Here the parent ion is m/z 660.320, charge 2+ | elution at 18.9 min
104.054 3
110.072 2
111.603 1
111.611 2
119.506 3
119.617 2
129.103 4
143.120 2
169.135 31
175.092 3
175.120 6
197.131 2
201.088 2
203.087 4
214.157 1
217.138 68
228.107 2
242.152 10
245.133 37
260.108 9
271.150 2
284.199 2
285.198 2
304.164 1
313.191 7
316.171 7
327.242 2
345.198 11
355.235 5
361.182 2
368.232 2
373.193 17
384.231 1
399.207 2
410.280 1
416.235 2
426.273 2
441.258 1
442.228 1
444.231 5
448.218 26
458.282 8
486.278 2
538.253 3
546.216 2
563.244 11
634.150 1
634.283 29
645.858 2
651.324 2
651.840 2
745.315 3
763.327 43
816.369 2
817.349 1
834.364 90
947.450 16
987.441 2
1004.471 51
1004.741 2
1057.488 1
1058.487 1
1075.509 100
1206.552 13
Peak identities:
175.120,y1
304.164,y2
361.182,y3
448.218,y4
563.244,y5
634.283,y6
763.327,y7
834.364,y8
947.450,y9
1004.471,y10
1075.509,y11
538.253,y11^2+
1206.552,y12
245.133,b2
316.171,b3
373.193,b4
486.278,b5
546.216,y5-NH3
745.315,y7-H2O
987.441,y10-NH3
1057.488,y11-H2O
1058.487,y11-NH3
217.138,a2
345.198,a4
458.282,a5
175.092,internal MA-CO
201.088,internal AE
203.087,internal MA
242.152,internal AGL
260.108,internal MAG
313.191,internal AGLA
104.054,immonium M
Putative peptide: IMAGLAEADSGER [99%]
Elemental formula: C53H90N16O21S
Calculated monoisotopic mass: 1318.6187 Da
Share of listed intensity explained: 86%
Protein match: ABC transporter ATP-binding protein (C3Y92_18655, A0A4P6HSN8)
Residues: 50-62
Precursor neutral mass: 1318.625 Da

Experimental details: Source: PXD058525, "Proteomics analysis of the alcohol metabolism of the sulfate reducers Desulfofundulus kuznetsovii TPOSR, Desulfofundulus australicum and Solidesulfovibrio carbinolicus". Sample conditions: material: cells; genotype: wild type; treatment: electron donor: ethanol; dose: 20 mM; medium: sulfate basal medium with cobalt and vitamin B12; time: mid-exponential phase. The sample was digested using trypsin. Fragmentation was carried out by HCD, with Orbitrap Exploris 480 as the instrument.